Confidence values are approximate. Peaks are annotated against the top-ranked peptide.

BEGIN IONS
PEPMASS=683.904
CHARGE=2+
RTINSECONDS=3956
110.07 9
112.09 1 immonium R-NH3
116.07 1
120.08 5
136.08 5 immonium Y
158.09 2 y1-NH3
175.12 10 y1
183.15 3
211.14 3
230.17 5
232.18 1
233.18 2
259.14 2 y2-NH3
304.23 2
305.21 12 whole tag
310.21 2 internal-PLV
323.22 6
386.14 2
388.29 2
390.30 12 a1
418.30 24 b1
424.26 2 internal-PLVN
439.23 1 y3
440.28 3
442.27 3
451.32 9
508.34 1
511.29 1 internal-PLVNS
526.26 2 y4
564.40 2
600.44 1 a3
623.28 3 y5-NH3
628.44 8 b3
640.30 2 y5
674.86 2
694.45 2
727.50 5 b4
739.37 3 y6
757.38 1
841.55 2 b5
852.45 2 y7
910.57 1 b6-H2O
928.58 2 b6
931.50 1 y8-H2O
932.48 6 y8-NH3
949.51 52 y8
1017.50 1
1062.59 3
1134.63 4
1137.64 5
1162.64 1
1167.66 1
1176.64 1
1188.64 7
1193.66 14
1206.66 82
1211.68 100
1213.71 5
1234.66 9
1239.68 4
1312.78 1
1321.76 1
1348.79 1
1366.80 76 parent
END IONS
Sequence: [TMTpro]-LPLVNSYTR
P(correct): 0.99
Other contenders: -
Mods: a TMTpro tag on the N-terminus | Molecular formula: C56[13C]7H104N14[15N]2O17 | Bond coverage: 7 of 8 | From protein: Huntingtin (Htt, P51111) | Protein's organism: Rattus norvegicus | Order taken from the database: Y7-T8

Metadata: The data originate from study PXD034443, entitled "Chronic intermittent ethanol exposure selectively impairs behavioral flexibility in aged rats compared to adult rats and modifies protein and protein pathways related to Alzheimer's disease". Source species: Rattus norvegicus. Experimental condition: material: hippocampus; time: young adult (8 weeks old at start); tmt mix: ethanol gavage and water gavage rats; fraction: 18. Protein digestion was performed with trypsin. Mass spectrometer: Q Exactive HF.